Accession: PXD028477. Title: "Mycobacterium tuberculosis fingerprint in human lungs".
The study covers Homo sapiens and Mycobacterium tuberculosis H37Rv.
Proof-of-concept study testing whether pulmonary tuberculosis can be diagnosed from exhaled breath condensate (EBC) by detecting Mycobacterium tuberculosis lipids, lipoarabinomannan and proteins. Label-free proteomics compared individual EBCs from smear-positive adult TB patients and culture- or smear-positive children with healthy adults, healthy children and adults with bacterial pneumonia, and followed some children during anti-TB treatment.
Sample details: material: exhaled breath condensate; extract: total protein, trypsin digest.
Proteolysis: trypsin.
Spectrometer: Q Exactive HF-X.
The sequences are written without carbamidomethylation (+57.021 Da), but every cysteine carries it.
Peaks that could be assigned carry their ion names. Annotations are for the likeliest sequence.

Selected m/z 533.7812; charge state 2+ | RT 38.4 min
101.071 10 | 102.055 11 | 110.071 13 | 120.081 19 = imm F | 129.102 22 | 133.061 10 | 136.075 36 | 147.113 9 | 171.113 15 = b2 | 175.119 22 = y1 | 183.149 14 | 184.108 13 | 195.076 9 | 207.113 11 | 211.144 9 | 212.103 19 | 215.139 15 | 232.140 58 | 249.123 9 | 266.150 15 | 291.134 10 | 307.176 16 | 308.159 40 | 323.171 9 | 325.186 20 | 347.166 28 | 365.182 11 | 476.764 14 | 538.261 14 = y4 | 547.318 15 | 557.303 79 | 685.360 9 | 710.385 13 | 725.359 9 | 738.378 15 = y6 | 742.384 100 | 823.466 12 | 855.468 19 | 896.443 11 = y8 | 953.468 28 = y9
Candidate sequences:
1. LGGTSLFTDR (confident, 99%)
Precursor error: +2.2 ppm
Explained intensity: 15%
Protein match: ESX-1 secretion system ATPase EccB1 (eccB1, P9WNR7)
Position in protein: 70-79
Measured neutral mass: 1065.548 Da